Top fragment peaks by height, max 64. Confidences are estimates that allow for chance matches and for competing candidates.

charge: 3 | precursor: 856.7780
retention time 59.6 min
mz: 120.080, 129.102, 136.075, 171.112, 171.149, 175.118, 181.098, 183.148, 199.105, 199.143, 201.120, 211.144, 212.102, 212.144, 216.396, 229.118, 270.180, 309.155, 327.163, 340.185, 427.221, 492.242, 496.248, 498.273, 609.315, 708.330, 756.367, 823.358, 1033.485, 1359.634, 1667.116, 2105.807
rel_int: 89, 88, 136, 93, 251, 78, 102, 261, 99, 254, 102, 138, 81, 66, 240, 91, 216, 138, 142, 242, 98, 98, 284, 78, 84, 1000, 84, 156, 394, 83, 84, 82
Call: VVAAPLESTVEIPTQPIDPDSFSR
Assignment confidence: very likely
Alternatives: -
Calculated mass: 2567.3119 Da | Error: +0.1 ppm | Backbone bonds with an ion: 8 of 23 | Residues the ladder does not order: A4-I12, P13-Q15, P16-I17, P19-D20, S21-S23
Marked peaks: 175.12: y1+ | 496.25: y4+ | 708.33: y6+ | 823.36: y7+ | 1033.49: y9+ | 1359.63: y12+ | 199.14: b2+ | 270.18: b3+ | 171.15: a2+ | 171.11: internal VA | 181.10: internal PT-H2O | 183.15: internal PL-CO | 199.11: internal PT | 201.12: internal TV | 211.14: internal PL | 229.12: internal VE | 309.16: internal PTQ-H2O | 327.16: internal PTQ | 340.19: internal PLE | 120.08: imm(F)

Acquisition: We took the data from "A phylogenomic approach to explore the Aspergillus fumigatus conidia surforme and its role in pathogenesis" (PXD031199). Sample conditions: material: conidial surface peptides (trypsin shaving); medium: potato dextrose agar. Protease for the digest: trypsin. Instrument for these spectra: Q Exactive HF.